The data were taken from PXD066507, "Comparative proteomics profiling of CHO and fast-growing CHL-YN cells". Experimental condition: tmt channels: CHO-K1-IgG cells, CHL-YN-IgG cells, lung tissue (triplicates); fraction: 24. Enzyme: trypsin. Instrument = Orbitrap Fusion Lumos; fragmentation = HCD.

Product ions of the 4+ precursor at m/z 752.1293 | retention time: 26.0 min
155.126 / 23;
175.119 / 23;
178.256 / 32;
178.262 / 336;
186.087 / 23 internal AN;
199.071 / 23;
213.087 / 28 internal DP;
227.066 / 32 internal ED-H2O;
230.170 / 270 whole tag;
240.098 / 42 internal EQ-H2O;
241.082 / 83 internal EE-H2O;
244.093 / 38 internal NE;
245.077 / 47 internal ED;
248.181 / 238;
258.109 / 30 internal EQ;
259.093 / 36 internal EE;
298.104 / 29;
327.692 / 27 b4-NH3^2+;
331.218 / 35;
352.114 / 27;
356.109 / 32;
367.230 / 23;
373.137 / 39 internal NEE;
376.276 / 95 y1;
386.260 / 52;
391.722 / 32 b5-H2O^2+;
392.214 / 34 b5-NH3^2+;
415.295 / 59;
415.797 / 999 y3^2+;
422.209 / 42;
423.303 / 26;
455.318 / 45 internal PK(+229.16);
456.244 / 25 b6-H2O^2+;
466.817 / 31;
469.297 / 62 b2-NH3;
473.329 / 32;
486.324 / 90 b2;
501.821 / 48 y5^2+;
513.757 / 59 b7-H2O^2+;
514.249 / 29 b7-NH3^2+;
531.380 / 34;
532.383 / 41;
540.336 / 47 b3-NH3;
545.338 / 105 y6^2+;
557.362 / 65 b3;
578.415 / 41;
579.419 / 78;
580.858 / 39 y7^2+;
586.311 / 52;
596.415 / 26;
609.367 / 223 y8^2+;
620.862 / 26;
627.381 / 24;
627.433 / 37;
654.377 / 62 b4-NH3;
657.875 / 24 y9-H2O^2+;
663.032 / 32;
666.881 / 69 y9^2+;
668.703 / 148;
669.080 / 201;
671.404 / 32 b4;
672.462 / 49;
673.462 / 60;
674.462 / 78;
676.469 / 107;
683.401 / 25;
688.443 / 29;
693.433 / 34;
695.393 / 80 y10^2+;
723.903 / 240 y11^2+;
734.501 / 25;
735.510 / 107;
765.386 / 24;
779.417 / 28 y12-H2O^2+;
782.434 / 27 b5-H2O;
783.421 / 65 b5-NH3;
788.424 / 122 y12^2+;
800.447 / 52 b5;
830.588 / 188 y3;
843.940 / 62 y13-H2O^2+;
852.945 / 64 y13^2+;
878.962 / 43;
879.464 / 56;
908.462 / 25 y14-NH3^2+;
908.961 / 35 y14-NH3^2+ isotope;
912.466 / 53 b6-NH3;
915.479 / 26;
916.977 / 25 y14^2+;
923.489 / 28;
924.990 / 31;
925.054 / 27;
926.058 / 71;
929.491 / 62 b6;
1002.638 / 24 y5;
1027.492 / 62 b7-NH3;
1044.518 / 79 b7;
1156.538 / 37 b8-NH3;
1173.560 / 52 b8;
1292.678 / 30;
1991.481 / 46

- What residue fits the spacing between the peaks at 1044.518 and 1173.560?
  A residue mass of 129.043, that of glutamate (E), matches the observed gap of 129.042.

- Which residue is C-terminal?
  Lysine (K)

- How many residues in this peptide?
  Its length is 22 residues.

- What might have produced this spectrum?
  QK(+229.16)ANEEDEQEEGGDGASGDPK(+229.16)K(+229.16) [firm]

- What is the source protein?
  Heat-and acid-stable phosphoprotein (H671_4g11474, A0A061I927), residues 52 to 73; it is shared, with other genes numbering 1.

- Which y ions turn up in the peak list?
  y1, y3, y5, y6, y7, y8, y9, y10, y11, y12, y13 and y14.

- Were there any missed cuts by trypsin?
  The number of missed sites is 2: after K2 and K21.